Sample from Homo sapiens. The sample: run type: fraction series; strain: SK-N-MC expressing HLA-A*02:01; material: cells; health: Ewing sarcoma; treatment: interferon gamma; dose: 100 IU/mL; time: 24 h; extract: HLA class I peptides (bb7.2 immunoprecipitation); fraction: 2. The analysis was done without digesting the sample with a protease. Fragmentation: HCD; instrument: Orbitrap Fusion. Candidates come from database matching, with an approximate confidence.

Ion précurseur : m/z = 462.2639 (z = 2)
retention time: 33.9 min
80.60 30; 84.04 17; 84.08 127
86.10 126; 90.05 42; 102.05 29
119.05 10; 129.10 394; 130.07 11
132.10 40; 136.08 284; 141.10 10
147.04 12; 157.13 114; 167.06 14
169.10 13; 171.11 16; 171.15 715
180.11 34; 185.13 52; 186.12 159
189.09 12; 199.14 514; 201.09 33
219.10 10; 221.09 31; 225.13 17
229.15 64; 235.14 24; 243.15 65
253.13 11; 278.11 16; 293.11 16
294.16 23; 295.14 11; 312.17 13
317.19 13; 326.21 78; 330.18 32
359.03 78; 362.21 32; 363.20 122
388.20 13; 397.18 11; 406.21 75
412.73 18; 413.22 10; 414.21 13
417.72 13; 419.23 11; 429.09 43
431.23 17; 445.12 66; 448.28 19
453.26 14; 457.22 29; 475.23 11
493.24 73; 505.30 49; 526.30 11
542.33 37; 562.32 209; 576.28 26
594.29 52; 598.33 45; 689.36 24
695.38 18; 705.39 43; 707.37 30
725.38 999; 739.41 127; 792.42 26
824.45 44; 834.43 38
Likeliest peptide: VVYGGKSTI
Assignment confidence: 99%
Modifications: none | Intensity explained: 67% | Protein: U4/U6 small nuclear ribonucleoprotein Prp31 (PRPF31, Q8WWY3) | Position in protein: 433-441 | Precursor neutral mass: 922.513 Da
Fragment ions: 84.08 [immonium K-NH3], 86.10 [immonium L/I], 132.10 [y1], 136.08 [immonium Y], 171.15 [a2], 186.12 [GK internal], 189.09 [ST internal], 199.14 [b2], 221.09 [YG internal], 243.15 [GGK internal], 278.11 [YGG internal], 330.18 [GGKS internal], 362.21 [b3], 363.20 [y7++], 388.20 [b8-NH3++], 406.21 [YGGK internal], 412.73 [y8++], 419.23 [b4], 448.28 [y4], 453.26 [parent-H2O++], 505.30 [y5], 562.32 [y6], 707.37 [y7-H2O], 725.38 [y7], 792.42 [b8], 824.45 [y8]
Likely co-fragmented peptide: AIGKNNPPL, 2+, precursor 462.27. Ions: 185.13 [b2], 229.15 [y2], 326.21 [y3], 598.33 [b6], 695.38 [b7], 739.41 [y7]